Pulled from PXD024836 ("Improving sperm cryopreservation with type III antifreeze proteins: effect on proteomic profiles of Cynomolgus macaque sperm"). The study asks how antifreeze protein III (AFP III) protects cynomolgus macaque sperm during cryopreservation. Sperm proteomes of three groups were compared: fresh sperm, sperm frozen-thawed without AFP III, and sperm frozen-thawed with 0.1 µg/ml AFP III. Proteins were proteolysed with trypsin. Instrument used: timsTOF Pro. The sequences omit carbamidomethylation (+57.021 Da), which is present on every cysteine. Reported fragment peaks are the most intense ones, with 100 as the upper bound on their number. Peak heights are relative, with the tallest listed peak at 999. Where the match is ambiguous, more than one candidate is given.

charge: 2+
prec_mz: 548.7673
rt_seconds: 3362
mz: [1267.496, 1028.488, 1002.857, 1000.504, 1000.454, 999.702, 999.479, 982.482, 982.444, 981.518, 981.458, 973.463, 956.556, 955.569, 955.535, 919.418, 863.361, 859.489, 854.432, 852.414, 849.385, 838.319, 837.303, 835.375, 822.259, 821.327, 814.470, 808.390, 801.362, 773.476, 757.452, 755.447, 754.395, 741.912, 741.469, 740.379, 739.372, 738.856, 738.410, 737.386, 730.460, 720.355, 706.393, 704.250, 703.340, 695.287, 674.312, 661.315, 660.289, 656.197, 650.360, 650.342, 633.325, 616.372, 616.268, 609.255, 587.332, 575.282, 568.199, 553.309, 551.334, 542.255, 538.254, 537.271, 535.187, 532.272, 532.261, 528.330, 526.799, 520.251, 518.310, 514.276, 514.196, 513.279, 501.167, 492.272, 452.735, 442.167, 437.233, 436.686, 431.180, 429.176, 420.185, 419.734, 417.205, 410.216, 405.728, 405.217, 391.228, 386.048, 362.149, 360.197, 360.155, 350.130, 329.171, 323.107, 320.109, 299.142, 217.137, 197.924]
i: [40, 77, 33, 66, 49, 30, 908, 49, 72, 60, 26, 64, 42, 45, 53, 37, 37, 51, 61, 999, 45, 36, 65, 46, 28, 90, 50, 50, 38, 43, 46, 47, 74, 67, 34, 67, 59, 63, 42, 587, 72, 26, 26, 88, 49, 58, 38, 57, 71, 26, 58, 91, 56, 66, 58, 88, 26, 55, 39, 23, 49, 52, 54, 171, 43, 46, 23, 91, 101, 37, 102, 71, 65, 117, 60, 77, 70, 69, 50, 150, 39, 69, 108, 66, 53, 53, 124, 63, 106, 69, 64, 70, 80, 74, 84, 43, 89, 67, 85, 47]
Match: PFDSLNTFR (confident)
Mods: none
Elemental formula: C50H73N13O15
Calculated mass: 1095.5349 Da
Cleavages seen: 6 of 8
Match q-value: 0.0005
Observed mass: 1095.520 Da
Residues whose order the peaks leave open: T7-R9
Assignments: a2 = 217.137, int(FDS) = 350.130, b3 = 360.155, y6-H2O++ = 360.197, y3-H2O = 405.217, b4-H2O = 429.176, y4-NH3 = 520.251, y4 = 537.271, b5-H2O = 542.255, y5-NH3 = 633.325, y5 = 650.360, b6 = 674.312, y6-NH3 = 720.355, y6 = 737.386, y7-NH3 = 835.375, y7 = 852.414, y8-H2O = 981.458, y8-NH3 = 982.444, y8 = 999.479